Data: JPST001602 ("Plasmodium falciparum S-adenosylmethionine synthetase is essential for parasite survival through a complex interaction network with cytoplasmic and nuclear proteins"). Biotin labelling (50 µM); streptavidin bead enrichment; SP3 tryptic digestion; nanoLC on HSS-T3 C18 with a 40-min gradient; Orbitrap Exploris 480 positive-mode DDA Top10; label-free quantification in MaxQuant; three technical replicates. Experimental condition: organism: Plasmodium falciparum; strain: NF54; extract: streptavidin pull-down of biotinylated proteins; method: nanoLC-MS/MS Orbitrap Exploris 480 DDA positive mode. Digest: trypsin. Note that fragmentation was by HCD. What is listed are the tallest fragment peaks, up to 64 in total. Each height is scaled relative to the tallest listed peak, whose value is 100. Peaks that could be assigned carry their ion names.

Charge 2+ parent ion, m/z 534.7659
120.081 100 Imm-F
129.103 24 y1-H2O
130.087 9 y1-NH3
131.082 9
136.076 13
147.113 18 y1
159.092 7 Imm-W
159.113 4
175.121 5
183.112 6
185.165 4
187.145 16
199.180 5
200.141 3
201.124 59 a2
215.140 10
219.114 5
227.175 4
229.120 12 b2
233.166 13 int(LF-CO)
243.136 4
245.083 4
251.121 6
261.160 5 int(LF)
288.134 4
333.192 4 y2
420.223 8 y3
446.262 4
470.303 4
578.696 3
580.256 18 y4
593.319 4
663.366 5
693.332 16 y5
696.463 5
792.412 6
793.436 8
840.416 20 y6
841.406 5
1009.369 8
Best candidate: DLFIC(cam)SWK
Estimated confidence: confident, 99%
Error: +5.8 ppm
Matched intensity: 67%
Bonds covered: 6 of 7
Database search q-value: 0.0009
Observed mass: 1067.517 Da
Residues whose order the peaks leave open: D1-L2